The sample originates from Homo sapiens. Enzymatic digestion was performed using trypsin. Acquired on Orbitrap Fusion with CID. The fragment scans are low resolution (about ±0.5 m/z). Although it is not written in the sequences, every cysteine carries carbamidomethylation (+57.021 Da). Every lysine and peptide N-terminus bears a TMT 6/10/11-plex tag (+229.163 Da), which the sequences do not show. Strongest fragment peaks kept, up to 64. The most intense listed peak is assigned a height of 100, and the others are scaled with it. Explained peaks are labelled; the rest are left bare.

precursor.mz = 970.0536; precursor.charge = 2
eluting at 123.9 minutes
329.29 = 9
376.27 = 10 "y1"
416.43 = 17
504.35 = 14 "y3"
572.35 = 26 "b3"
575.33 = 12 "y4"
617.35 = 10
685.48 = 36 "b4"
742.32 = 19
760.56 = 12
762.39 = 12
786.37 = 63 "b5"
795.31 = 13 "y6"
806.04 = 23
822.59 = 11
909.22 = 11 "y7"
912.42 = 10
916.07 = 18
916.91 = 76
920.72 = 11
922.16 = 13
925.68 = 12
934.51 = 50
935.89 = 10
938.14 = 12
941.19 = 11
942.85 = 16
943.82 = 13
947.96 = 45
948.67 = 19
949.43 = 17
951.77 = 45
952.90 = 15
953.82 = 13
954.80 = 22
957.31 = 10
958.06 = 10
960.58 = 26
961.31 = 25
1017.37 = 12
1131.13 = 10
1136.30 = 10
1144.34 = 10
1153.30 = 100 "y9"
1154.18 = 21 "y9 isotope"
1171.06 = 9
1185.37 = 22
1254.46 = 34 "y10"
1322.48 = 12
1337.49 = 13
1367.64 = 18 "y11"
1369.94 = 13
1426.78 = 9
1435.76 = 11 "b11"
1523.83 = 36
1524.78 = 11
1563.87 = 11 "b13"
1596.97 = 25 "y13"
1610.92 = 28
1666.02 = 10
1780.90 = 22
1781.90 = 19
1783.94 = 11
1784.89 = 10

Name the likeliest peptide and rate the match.
ITQLTPFNGYAGAK
Conf.: 0.99

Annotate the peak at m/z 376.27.
m/z 376.27 corresponds to y1, i.e. the last residue (K), charge 1+.

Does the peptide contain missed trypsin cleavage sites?
Missed sites: 0.

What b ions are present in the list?
b3, b4, b5, b11 and b13.